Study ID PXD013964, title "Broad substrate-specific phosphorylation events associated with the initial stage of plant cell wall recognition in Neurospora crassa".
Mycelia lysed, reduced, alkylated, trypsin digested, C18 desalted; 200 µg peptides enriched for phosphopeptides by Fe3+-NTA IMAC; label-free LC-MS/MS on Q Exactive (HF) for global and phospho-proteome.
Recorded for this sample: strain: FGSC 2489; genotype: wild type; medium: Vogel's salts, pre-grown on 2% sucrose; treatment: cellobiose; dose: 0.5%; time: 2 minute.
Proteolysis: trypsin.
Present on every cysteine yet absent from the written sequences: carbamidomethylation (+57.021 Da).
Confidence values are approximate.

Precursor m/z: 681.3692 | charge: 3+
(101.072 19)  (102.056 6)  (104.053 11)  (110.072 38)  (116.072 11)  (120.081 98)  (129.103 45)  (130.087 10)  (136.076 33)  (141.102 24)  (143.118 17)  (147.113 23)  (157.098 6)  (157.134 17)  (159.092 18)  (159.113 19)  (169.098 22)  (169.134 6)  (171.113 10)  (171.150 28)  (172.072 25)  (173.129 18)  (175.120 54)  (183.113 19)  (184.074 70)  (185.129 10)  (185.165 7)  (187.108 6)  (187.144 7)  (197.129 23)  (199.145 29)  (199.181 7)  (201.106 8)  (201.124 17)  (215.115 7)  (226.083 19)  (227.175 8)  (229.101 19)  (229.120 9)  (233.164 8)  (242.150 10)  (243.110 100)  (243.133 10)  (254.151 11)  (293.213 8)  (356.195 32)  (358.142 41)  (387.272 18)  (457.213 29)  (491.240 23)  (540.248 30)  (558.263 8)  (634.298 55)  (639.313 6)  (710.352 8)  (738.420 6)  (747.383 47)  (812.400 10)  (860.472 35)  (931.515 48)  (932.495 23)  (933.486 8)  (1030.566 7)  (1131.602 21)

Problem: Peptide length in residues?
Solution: 19 residues long.

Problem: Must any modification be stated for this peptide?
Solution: Yes, the peptide carries methylation on E15.

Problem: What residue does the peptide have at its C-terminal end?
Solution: Arginine (R)

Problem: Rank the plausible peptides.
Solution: NGAIVPMEVTVALLE(me)NAMR
Certainty: fairly high

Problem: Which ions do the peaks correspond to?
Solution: y1 175.120, y4 491.240, y5 634.298, y6 747.383, y7 860.472, y8 931.515, y9 1030.566, y10 1131.602, b2 172.072, b3 243.110, b4 356.195, b8 812.400, b3-17 226.083, a3 215.115, internal GAI 242.150, internal PME 358.142, internal VPME 457.213, internal PMEVT 558.263, immonium E 102.056, immonium M 104.053